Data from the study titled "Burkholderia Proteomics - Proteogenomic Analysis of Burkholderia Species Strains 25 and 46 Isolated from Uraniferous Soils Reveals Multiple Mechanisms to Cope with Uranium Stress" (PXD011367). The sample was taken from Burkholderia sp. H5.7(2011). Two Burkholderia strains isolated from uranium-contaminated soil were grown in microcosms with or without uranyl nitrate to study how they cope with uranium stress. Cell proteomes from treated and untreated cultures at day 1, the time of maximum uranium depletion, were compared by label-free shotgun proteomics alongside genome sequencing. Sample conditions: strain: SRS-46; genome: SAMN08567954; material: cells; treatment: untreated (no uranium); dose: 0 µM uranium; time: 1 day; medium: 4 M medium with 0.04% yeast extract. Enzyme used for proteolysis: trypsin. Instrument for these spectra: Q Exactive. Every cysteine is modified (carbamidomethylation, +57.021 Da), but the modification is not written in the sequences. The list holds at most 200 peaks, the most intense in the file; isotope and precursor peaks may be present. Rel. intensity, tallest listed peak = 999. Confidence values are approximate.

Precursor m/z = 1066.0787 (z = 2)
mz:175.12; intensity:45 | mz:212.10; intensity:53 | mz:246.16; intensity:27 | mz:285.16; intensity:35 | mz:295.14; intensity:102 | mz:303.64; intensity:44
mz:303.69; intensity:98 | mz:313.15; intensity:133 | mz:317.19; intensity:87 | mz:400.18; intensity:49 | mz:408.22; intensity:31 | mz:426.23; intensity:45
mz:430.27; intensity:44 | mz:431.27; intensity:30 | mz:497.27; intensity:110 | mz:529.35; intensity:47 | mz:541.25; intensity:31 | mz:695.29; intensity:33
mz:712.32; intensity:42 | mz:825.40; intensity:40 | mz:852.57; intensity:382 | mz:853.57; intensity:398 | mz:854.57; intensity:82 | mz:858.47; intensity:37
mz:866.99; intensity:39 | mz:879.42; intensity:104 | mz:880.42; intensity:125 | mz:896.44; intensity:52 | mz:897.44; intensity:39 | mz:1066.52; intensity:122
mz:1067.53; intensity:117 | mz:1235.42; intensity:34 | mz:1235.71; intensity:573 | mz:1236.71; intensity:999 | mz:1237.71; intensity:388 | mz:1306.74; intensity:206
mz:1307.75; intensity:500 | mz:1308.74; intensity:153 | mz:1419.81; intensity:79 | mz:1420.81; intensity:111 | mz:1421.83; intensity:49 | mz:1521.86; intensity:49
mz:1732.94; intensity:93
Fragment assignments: y1 (175.12), y2 (246.16), b3 (285.16), int PNT-18 (295.14), int PNT (313.15), y3 (317.19), b4 (400.18), int PNTL (426.23), y4 (430.27), int PNTLA (497.27), y5 (529.35), b7-17 (695.29), b7 (712.32), b8 (825.40), y8 (852.57), y8 iso1 (853.57), y8 iso2 (854.57), b9-17 (879.42), b9 (896.44), b9 iso1 (897.44), y12 (1235.71), y13 (1306.74), y14 (1419.81), y14 iso1 (1420.81)
Candidate peptides:
1) NGLDPNTLAPNGDPLIVIAAR, probability 70%
2) NGLDPNTLAPNGDPLLVIAAR, probability 30%
Leucine and isoleucine cannot be told apart here.